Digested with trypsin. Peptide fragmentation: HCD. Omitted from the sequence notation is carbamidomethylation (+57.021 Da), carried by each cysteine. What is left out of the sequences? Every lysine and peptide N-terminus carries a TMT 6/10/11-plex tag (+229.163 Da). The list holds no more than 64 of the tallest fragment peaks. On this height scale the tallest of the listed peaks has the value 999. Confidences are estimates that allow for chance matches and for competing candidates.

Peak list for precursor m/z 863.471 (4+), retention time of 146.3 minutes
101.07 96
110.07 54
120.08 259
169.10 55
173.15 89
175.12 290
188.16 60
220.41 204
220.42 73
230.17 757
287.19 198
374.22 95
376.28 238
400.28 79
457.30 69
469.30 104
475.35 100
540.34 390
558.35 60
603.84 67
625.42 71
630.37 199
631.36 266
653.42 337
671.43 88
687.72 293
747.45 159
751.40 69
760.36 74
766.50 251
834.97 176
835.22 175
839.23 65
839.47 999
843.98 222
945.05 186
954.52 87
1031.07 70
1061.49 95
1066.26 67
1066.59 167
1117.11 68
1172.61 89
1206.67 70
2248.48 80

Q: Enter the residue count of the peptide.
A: 25 residues.

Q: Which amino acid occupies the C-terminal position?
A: That is arginine (R).

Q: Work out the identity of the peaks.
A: 175.12: y1 +R | 374.22: y3 +AQ | 760.36: y6 +QEE | 1061.49: y9 +TAE | 945.05: y12^2 +KKI | 630.37: y12^3 | 1031.07: y14^2 +GD | 687.72: y14^3 | 287.19: b1 +G | 400.28: b2 +I | 751.40: b5 +S(+79.97)AL | 469.30: b3-H3PO4 | 540.34: b4-H3PO4 | 653.42: b5-H3PO4 | 766.50: b6-H3PO4 | 101.07: imm(Q) | 230.17: cleaved tag

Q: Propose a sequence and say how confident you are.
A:
* GIS(+79.97)ALLLNQGNGDKKITAEQEEAQR [0.99]